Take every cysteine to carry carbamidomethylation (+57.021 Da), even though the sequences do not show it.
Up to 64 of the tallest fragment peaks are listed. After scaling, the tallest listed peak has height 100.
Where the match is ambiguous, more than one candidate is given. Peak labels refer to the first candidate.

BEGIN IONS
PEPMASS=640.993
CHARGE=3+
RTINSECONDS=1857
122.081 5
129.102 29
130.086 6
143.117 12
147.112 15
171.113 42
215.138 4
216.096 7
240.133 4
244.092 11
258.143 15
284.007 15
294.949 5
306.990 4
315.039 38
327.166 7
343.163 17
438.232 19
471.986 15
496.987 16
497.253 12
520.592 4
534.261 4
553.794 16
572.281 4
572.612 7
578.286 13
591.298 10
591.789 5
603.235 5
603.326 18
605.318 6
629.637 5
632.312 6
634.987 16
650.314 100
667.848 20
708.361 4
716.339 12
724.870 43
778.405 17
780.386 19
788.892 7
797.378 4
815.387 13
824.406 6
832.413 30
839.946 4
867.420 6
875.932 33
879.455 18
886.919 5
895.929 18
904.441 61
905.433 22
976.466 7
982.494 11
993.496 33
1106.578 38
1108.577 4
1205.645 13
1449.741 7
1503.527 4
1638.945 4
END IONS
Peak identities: 147.11 is y1; 438.23 is y3; 650.31 is y5; 778.41 is y6; 879.46 is y7; 993.50 is y8; 497.25 is y8++; 1106.58 is y9; 553.79 is y9++; 1205.65 is y10; 603.33 is y10++; 667.85 is y11++; 724.87 is y12++; 788.89 is y13++; 832.41 is y14++; 875.93 is y15++; 904.44 is y16++; 171.11 is b2; 258.14 is b3; 815.39 is b8; 129.10 is y1-H2O; 130.09 is y1-NH3; 976.47 is y8-NH3; 780.39 is y13-NH3++; 867.42 is y15-NH3++; 895.93 is y16-NH3++; 240.13 is b3-H2O; 327.17 is b4-H2O; 797.38 is b8-H2O; 143.12 is a2; 634.99 is p-H2O+++; 216.10 is int. SQ; 244.09 is int. NE; 343.16 is int. NEV
Plausible peptides:
  LGSSQNEVLNTKPDYQK, almost certain
Calculated monoisotopic mass: 1919.9589 Da
Protein: Kinetochore-associated protein DSN1 homolog (DSN1, Q9H410)
Location: 260-276

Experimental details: The sample was prepared from Homo sapiens. Precursor fragmentation: HCD.